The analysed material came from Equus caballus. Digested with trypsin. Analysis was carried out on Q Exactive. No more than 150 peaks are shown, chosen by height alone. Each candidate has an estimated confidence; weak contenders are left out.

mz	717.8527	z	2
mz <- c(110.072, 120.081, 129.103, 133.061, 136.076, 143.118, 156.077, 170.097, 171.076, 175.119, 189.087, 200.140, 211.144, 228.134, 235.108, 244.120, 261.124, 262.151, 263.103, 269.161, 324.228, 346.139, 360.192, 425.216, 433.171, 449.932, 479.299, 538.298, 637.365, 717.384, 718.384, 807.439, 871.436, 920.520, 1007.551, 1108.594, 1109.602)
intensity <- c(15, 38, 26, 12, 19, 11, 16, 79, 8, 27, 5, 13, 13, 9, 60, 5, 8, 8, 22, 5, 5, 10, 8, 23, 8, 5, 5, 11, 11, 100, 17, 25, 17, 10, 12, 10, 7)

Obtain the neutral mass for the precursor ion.
First m/z − 1.00728, then × 2: 1433.691 Da.

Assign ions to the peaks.
175.119  y1
262.151  y2
425.216  y3
538.298  y4
637.365  y5
871.436  y7
263.103  b2
807.439  y7-CH4SO
920.520  y8-CH4SO
1007.551  y9-CH4SO
1108.594  y10-CH4SO
346.139  b3-H2O
433.171  b4-H2O
235.108  a2
171.076  TS-H2O internal
189.087  TS internal
120.081  imm. F
136.076  imm. Y
1109.602  y10-CH4SO isotope

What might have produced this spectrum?
DFTSLSM[Oxidation]VLYSR (prob. 99%)